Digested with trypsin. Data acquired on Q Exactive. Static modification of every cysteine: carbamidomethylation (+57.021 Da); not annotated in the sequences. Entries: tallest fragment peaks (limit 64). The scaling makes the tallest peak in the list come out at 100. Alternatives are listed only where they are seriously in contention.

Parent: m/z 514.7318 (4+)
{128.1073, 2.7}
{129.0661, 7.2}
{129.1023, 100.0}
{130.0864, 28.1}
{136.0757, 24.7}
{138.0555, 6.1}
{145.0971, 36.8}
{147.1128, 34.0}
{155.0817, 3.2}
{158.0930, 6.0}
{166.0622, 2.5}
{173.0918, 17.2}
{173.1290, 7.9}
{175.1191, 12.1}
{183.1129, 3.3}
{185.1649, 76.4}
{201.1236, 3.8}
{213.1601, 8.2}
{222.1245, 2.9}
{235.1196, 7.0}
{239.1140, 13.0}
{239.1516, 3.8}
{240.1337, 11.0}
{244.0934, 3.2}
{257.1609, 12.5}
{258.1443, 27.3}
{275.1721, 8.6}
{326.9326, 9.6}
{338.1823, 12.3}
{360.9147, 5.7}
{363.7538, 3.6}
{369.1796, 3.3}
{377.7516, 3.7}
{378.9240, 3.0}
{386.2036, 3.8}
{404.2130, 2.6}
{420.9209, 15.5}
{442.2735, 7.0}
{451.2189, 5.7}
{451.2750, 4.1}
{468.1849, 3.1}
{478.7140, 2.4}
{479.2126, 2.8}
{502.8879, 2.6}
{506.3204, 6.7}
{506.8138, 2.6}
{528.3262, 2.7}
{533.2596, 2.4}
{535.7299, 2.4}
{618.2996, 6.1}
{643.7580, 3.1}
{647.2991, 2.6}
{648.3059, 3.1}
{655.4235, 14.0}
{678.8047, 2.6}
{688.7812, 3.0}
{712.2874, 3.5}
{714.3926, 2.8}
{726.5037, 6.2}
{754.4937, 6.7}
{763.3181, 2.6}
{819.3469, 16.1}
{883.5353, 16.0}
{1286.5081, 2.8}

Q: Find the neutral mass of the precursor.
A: M = (m/z − 1.00728) × 4 = 2054.898 Da.

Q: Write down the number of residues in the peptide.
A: The peptide has 18 residues.

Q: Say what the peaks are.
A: 147.1128 is y1+, 275.1721 is y2+, 404.2130 is y3+, 533.2596 is y4+, 647.2991 is y5+, 819.3469 is y7+, 478.7140 is y8++, 535.7299 is y9++, 1286.5081 is y11+, 643.7580 is y11++, 712.2874 is y12++, 213.1601 is b2+, 129.1023 is y1-H2O+, 130.0864 is y1-NH3+, 257.1609 is y2-H2O+, 258.1443 is y2-NH3+, 386.2036 is y3-H2O+, 185.1649 is a2+, 468.1849 is internal HTDN, 479.2126 is y8++ M+1

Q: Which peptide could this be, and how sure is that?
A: LVTAM[Oxidation]THTDNHGDNEEQK
Estimated confidence: 99%

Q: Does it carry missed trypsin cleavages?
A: No.

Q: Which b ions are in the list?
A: b2.

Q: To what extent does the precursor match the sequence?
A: Error +0.8 ppm vs. calculated m/z 514.7314.

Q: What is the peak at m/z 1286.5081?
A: The ion y11+ accounts for m/z 1286.5081: the last 11 residues (TDNHGDNEEQK), charge 1+.